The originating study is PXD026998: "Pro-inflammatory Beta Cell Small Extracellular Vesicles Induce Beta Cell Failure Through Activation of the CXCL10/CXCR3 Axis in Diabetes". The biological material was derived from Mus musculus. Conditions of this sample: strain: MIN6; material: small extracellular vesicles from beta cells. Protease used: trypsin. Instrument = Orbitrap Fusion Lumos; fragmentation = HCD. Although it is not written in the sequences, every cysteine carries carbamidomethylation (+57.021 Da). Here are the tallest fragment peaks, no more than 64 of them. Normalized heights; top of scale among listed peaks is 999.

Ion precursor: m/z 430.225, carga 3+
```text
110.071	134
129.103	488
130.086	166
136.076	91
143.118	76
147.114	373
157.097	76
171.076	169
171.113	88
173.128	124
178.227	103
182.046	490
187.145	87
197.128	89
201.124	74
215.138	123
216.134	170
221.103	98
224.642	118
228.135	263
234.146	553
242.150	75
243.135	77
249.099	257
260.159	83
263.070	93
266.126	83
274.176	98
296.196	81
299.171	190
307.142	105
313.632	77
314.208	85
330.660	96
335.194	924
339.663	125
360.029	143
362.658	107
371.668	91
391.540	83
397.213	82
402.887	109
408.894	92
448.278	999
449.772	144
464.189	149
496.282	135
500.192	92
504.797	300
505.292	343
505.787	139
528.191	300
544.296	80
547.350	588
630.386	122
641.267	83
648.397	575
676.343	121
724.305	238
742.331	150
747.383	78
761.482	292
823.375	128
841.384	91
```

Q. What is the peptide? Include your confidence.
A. DM[Oxidation]QHLTVLTSK, probability 0.99

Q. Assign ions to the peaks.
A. {"448.278": "y(4)", "335.194": "y(3)", "547.350": "y(5)", "648.397": "y(6)", "234.146": "y(2)", "129.103": "y(1)-H2O", "147.114": "y(1)", "505.292": "y(9)-NH3²⁺", "504.797": "y(9)-H2O²⁺", "528.191": "b(4)", "761.482": "y(7)", "724.305": "b(6)-H2O", "216.134": "y(2)-H2O", "130.086": "y(1)-NH3", "742.331": "b(6)", "464.189": "b(4)-CH4SO", "449.772": "y(8)²⁺", "110.071": "imm(H)", "823.375": "b(7)-H2O", "173.128": "TV-CO internal", "215.138": "LT internal", "630.386": "y(6)-H2O", "224.642": "y(4)²⁺", "362.658": "b(6)-H2O²⁺", "274.176": "y(5)²⁺", "263.070": "b(2)", "500.192": "a(4)", "408.894": "prec-CH4SO³⁺", "841.384": "b(7)", "371.668": "b(6)²⁺", "197.128": "LT-H2O internal", "187.145": "LT-CO internal", "314.208": "LTV internal", "266.126": "QH internal", "641.267": "b(5)", "296.196": "LTV-H2O internal", "201.124": "TV internal"}